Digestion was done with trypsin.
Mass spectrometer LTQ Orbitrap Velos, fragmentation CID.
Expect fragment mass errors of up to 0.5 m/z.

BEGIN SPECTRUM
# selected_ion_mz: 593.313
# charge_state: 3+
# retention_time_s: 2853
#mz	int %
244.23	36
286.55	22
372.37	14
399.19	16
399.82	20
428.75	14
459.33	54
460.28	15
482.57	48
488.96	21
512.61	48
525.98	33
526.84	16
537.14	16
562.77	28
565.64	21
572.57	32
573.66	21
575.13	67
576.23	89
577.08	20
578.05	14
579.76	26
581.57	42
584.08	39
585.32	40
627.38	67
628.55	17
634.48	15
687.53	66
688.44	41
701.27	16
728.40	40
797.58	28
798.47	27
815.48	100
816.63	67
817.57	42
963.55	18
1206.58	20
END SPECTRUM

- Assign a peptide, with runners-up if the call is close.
    RELLDTSFEDLSKPK - 0.99

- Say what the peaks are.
  244.23 (y2), 372.37 (y3), 399.19 (b3), 459.33 (y4), 460.28 (y4 isotope), 482.57 (y8++), 512.61 (b13+++ or b4), 525.98 (y9++), 572.57 (y5), 576.23 (y10++), 627.38 (b5), 628.55 (b5 isotope), 687.53 (y6), 728.40 (b6), 797.58 (b7-H2O), 815.48 (b7), 963.55 (y8), 1206.58 (b10)

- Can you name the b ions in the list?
  b3, b5, b6, b7 and b10.

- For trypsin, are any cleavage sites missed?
  Yes; the enzyme missed 1, after R1.